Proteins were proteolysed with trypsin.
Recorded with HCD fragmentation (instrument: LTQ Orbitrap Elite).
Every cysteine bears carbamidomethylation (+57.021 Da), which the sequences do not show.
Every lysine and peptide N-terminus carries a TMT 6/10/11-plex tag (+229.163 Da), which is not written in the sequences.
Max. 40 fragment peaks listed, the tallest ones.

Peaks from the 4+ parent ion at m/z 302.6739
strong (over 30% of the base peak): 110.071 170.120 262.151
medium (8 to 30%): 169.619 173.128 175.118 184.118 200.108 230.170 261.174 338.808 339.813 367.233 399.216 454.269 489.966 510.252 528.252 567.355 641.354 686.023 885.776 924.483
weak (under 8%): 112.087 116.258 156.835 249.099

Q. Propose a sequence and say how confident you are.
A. HSLLEHSR
Probability: 99%
Alternatives: n/a

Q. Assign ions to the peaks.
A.
| m/z | ion |
|---|---|
| 110.071 | H immonium |
| 112.087 | R-NH3 immonium |
| 175.118 | y1 |
| 184.118 | b1++ |
| 200.108 | y3++ |
| 230.170 | intact tag |
| 262.151 | y2 |
| 367.233 | b1 |
| 399.216 | y3 |
| 454.269 | b2 |
| 510.252 | y4-H2O |
| 528.252 | y4 |
| 567.355 | b3 |
| 641.354 | y5 |

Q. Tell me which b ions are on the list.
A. b1, b2 and b3.

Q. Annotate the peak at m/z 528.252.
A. Assignment for m/z 528.252: y4, i.e. the last 4 residues (EHSR), charge 1+.

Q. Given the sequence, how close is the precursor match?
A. Referenced to the computed m/z of 302.6741, the error is -0.6 ppm.